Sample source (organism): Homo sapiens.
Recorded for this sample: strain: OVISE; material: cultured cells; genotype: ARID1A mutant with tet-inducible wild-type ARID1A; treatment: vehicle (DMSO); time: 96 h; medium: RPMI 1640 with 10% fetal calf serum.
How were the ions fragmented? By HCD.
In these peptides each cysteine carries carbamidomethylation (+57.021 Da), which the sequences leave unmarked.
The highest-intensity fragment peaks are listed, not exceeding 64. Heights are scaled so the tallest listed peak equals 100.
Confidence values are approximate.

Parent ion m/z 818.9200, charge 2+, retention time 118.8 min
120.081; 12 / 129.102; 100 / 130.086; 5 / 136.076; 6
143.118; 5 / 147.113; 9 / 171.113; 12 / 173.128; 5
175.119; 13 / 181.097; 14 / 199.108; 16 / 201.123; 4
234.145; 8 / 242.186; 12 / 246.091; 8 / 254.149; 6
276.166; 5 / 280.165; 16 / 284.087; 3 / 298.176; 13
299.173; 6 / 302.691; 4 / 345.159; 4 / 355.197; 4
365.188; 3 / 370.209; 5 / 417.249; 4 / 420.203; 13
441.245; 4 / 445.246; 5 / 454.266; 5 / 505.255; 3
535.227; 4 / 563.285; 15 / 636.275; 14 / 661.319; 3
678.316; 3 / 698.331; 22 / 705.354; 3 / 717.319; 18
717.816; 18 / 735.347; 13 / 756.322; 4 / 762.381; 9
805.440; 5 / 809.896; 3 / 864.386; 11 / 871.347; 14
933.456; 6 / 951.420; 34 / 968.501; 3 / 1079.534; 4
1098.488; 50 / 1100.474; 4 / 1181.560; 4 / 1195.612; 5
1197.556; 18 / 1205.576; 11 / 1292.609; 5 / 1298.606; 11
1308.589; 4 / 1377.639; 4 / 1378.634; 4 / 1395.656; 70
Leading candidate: IKPTVFSEVTDNMR
Reliability: 0.99
Modifications: none
Elemental formula: C71H117N19O23S
Theoretical neutral mass: 1635.8290 Da
Precursor mass error: -2.2 ppm
Bond coverage: 12 of 13
Source protein: Retinaldehyde dehydrogenase 3 (ALDH1A3, P47895)
Location: 393-406
Species: Homo sapiens
Fragment assignments:
120.081; 12 immonium F / 129.102; 100 n/a / 130.086; 5 n/a / 136.076; 6 n/a
143.118; 5 n/a / 147.113; 9 n/a / 171.113; 12 int. PT-CO / 173.128; 5 int. TV-CO
175.119; 13 y1 / 181.097; 14 int. PT-H2O / 199.108; 16 int. PT / 201.123; 4 int. TV
234.145; 8 n/a / 242.186; 12 b2 / 246.091; 8 int. NM / 254.149; 6 n/a
276.166; 5 n/a / 280.165; 16 int. PTV-H2O / 284.087; 3 n/a / 298.176; 13 int. PTV
299.173; 6 n/a / 302.691; 4 n/a / 345.159; 4 n/a / 355.197; 4 n/a
365.188; 3 n/a / 370.209; 5 n/a / 417.249; 4 n/a / 420.203; 13 y3
441.245; 4 n/a / 445.246; 5 int. PTVF / 454.266; 5 n/a / 505.255; 3 n/a
535.227; 4 y4 / 563.285; 15 n/a / 636.275; 14 y5 / 661.319; 3 int. PTVFSE
678.316; 3 n/a / 698.331; 22 y12²⁺ / 705.354; 3 n/a / 717.319; 18 n/a
717.816; 18 n/a / 735.347; 13 y6 / 756.322; 4 n/a / 762.381; 9 y13²⁺
805.440; 5 n/a / 809.896; 3 n/a / 864.386; 11 y7 / 871.347; 14 n/a
933.456; 6 n/a / 951.420; 34 y8 / 968.501; 3 n/a / 1079.534; 4 n/a
1098.488; 50 y9 / 1100.474; 4 n/a / 1181.560; 4 n/a / 1195.612; 5 n/a
1197.556; 18 y10 / 1205.576; 11 n/a / 1292.609; 5 n/a / 1298.606; 11 y11
1308.589; 4 n/a / 1377.639; 4 y12-H2O / 1378.634; 4 y12-NH3 / 1395.656; 70 y12